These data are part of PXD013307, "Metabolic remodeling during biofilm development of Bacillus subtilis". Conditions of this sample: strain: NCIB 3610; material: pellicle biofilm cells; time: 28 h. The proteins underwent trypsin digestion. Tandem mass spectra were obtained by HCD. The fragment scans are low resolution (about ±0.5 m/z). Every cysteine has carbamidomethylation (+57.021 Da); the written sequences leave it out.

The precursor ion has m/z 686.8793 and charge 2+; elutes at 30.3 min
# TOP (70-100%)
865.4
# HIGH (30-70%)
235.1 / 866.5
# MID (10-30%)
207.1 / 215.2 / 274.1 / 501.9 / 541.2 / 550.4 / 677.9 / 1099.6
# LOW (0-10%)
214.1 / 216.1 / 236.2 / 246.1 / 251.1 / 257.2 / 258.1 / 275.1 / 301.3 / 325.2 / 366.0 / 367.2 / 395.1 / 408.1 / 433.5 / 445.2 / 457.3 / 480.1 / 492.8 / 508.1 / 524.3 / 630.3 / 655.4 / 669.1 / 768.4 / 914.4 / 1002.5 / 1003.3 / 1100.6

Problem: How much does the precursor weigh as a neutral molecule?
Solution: 1371.744 Da; that is (m/z − 1.00728) times 2.

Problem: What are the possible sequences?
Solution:
* ICPHPINPVAVR, 0.99

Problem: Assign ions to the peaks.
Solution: 246.1 -> a2, 274.1 -> y2 or b2, 480.1 -> a4, 501.9 -> y9²⁺, 508.1 -> b4, 524.3 -> y5-NH3, 541.2 -> y5, 550.4 -> y10²⁺ or b10²⁺, 630.3 -> y11²⁺, 655.4 -> y6, 677.9 -> precursor-H2O²⁺, 768.4 -> y7, 865.4 -> y8, 866.5 -> y8+i, 1002.5 -> y9, 1003.3 -> y9+i, 1099.6 -> y10 or b10